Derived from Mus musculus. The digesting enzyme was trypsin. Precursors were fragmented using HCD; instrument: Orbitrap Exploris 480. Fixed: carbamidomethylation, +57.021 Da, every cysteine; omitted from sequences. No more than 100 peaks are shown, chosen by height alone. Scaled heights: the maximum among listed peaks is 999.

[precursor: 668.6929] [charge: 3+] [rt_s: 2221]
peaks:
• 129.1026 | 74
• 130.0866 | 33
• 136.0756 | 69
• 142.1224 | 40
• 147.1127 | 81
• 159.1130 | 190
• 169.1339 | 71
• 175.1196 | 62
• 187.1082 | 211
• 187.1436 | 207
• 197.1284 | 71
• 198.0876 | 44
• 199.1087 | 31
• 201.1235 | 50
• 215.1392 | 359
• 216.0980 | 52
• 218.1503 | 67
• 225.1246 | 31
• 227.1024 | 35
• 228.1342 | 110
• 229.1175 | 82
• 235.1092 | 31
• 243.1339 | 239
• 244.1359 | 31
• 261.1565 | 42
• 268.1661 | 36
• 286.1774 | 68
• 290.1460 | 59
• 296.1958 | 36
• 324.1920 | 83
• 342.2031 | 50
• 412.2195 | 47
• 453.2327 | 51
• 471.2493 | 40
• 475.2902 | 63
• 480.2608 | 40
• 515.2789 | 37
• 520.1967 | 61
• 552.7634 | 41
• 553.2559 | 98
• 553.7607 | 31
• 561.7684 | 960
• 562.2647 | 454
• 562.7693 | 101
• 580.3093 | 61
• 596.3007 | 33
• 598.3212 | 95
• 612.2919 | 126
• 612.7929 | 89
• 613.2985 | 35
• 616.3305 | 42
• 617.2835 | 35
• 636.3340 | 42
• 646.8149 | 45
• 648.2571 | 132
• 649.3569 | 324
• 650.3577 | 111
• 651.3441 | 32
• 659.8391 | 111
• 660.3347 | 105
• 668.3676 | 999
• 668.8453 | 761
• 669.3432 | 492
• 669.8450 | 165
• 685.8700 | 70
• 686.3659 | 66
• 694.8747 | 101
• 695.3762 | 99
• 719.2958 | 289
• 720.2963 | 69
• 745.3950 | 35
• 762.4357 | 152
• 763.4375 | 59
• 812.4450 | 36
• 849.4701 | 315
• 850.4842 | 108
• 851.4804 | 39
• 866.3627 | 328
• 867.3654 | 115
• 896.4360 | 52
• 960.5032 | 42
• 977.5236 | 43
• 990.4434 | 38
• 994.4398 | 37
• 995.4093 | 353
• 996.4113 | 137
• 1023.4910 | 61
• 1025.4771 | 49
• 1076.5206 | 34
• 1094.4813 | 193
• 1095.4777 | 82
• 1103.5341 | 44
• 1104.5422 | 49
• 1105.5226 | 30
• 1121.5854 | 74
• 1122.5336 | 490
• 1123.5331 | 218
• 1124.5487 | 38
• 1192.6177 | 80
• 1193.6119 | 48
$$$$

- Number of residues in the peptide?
  Peptide length = 21 residues.

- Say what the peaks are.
  147.1127 y1
218.1503 y2
159.1130 y3^2+
475.2902 y5
649.3569 y7
762.4357 y8
849.4701 y9
977.5236 y10
1121.5854 y12
1192.6177 y13
694.8747 y15^2+
745.3950 y16^2+
187.1082 b2
286.1774 b3
515.2789 b5
616.3305 b6
812.4450 b8
129.1026 y1-18
130.0866 y1-17
201.1235 y2-17
960.5032 y10-17
480.2608 y10-18^2+
1104.5422 y12-17
685.8700 y15-18^2+
268.1661 b3-18
598.3212 b6-18
198.0876 AGS-18 internal
216.0980 AGS internal
228.1342 VAG internal
412.2195 PVAGS internal
650.3577 y7 M+1
686.3659 y15-18^2+ M+1
695.3762 y15^2+ M+1
763.4375 y8 M+1
1193.6119 y13 M+1

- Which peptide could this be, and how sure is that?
  SVVQTTPVAGSQSLSSGTVAK
Estimated probability: 99%
Probable second peptide in the scan: ELVEFAQDDDR/2 at m/z 668.81, with y1 175.1196, b2 243.1339, y2 290.1460, b3 342.2031, b4 471.2493, y4 520.1967, y5 648.2571, y6 719.2958, y7 866.3627, y8 995.4093, y9 1094.4813